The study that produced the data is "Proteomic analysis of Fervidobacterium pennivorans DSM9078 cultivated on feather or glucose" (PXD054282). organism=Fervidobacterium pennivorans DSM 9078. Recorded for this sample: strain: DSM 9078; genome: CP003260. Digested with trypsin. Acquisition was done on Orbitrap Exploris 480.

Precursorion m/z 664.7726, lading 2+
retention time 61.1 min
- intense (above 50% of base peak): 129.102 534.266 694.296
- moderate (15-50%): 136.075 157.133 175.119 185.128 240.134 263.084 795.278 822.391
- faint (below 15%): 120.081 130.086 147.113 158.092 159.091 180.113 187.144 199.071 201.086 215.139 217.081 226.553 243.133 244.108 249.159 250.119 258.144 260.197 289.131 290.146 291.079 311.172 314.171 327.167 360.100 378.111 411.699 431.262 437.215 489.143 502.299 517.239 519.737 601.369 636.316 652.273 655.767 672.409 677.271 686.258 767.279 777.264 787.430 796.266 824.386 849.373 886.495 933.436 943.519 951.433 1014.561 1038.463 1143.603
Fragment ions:
y1 +R: 175.119
y2 +D: 290.146
y3 +F: 437.215
y4 +P: 534.266
y5 +C[Carbamidomethyl]: 694.296
y6 +K: 822.391
y6 2+: 411.699
y7 +E: 951.433
y8 +S: 1038.463
y8 2+: 519.737
b2 +C[Pyro-carbamidomethyl]F: 291.079
b3 +S: 378.111
b6 +EKC[Carbamidomethyl]: 795.278
y1-NH3: 158.092
y4-NH3: 517.239
y5-NH3: 677.271
b3-H2O: 360.100
b4-H2O: 489.143
b6-H2O: 777.264
a2: 263.084
a6: 767.279
precursor-H2O 2+: 655.767
int SE-H2O: 199.071
int SE: 217.081
int EK-H2O: 240.134
int EK: 258.144
int KC[Carbamidomethyl]: 289.131
imm. F: 120.081
Call: C[Pyro-carbamidomethyl]FSEKC[Carbamidomethyl]PFDR [75%]; alternatively anything else [25%]
Observed mass: 1327.531 Da